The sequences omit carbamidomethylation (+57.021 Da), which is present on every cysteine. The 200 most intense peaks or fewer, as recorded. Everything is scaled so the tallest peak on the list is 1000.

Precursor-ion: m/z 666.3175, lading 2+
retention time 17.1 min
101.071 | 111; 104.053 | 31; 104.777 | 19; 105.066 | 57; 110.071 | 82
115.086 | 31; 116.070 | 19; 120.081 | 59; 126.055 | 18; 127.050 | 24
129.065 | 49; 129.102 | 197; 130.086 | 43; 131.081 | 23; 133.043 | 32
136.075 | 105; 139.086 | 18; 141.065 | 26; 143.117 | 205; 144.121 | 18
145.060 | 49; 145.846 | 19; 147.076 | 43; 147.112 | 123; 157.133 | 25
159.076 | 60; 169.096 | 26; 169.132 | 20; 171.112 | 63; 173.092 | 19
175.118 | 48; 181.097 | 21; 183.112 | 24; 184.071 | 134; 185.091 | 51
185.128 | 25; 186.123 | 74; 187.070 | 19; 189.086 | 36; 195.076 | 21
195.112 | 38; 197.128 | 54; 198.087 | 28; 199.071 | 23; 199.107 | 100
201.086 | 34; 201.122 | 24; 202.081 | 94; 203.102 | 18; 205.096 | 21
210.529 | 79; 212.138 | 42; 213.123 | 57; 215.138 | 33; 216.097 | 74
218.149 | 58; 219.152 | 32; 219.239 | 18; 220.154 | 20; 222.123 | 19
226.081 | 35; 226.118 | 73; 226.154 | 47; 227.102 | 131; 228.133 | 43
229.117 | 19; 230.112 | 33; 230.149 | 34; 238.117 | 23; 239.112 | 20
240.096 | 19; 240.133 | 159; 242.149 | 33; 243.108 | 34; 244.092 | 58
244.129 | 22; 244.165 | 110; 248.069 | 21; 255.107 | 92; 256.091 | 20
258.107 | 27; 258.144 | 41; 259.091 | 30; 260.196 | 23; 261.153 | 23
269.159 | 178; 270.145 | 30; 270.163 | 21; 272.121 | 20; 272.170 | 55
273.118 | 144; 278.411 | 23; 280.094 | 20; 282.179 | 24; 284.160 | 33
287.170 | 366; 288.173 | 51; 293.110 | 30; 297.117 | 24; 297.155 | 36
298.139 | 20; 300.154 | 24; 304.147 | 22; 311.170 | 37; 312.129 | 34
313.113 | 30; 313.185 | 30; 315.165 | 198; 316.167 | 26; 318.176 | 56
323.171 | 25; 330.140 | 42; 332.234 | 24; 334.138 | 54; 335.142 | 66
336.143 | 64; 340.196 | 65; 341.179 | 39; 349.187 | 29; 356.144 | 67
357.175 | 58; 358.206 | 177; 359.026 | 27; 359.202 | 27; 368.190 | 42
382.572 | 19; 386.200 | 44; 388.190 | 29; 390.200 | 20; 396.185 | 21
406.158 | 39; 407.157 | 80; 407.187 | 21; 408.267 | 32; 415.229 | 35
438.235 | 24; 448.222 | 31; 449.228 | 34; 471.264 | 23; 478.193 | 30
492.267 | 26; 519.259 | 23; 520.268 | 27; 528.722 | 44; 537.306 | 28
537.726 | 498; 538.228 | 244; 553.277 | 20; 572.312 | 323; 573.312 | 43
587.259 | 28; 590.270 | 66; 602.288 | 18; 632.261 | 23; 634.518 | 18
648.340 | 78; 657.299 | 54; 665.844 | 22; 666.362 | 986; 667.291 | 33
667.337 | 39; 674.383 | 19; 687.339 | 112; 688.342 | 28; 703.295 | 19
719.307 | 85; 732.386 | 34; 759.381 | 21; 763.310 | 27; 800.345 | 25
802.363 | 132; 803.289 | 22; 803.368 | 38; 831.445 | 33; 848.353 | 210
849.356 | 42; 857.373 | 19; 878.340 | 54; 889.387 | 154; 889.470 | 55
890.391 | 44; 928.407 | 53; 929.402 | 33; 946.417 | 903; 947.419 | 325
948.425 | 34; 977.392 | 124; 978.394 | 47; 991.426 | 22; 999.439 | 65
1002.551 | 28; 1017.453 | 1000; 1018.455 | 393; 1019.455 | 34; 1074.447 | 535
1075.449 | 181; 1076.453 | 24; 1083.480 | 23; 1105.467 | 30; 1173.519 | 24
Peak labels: y4 (471.264); y5 (572.312); y6 (687.339); y7 (802.363); y8 (889.387); y9 (946.417); b2 (145.060); b3 (202.081); b4 (315.165); b5 (386.200); b11 (1017.453); y2-NH3 (201.086); y3-NH3 (298.139); y9-H2O (928.407); b2-H2O (127.050); b3-H2O (184.071); b4-H2O (297.155); b5-H2O (368.190); b11-H2O (999.439); a4 (287.170); a5 (358.206); prec-H2O²⁺ (657.299); AGS-H2O internal (198.087); AGS internal (216.097); SGI-H2O internal (240.133); GIA internal (242.149); SGI internal (258.144); immonium Q (101.071); a4 iso1 (288.173); b4 iso1 (316.167); y5 iso1 (573.312); y6 iso1 (688.342); y7 iso1 (803.368); y8 iso1 (890.391); y9 iso1 (947.419); y9 iso2 (948.425); b11 iso1 (1018.455); b11 iso2 (1019.455)
ID: GSGIAGSDDTRPQA
Probability correct: 90%
Could also be: none
Precursor mass error: +6.8 ppm | Share of listed intensity explained: 38% | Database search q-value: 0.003 | Precursor neutral mass: 1330.620 Da

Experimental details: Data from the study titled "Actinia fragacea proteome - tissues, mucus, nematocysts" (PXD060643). Source organism: Actinia fragacea. Recorded for this sample: extract: SDT buffer protein extract, trypsin digest. Protease: trypsin. For these measurements the instrument was Q Exactive HF.